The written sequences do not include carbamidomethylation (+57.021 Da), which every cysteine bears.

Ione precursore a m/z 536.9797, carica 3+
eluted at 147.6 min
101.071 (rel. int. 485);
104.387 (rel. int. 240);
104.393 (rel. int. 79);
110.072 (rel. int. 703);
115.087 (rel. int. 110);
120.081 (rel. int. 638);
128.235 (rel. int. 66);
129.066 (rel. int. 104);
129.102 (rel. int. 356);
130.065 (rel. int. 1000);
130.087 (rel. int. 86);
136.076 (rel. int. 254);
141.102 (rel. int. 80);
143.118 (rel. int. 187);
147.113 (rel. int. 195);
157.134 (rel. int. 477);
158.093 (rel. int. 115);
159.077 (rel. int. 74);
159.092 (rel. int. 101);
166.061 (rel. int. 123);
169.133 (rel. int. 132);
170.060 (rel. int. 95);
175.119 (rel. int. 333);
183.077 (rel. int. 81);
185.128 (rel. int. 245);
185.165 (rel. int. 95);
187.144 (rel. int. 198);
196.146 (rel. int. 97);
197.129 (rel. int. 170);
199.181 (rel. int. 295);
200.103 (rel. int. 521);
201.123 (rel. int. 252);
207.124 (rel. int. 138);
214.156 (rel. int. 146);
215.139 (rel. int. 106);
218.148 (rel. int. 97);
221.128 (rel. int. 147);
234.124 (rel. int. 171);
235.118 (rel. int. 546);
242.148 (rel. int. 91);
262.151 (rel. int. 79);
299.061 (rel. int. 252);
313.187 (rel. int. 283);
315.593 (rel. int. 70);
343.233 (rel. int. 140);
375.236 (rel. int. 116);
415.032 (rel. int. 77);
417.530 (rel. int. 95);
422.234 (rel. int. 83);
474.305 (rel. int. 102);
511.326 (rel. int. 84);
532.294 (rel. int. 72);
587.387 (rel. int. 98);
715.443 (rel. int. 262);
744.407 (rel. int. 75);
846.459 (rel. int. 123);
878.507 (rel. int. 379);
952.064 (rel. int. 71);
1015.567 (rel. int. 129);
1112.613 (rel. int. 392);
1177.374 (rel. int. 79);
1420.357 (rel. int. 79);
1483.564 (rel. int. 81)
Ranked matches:
  IAQLAPHYQLVLSR (confidence 99%)
Mods: none
Chemical formula: C74H121N21O19
Error: +1.6 ppm
Explained intensity: 35%
Protein: Phenylacetate-coenzyme A ligase (paaF, A0ABR4RB17)
Protein positions: 353-366
Order not fixed by the main ion series: I1-A2, L4-A5
Marked peaks: 101.071 immonium Q, 110.072 immonium H, 136.076 immonium Y, 157.134 a2, 158.093 y1-NH3, 175.119 y1, 185.128 b2, 262.151 y2, 313.187 b3, 375.236 y3, 474.305 y4, 587.387 y5, 715.443 y6, 878.507 y7, 1015.567 y8, 1112.613 y9

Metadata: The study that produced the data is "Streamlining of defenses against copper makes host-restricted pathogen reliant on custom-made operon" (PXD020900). The sample was taken from Bordetella bronchiseptica. Experimental condition: material: cells; medium: Stainer-Scholte medium. The peptides result from digestion with trypsin. Run on Q Exactive.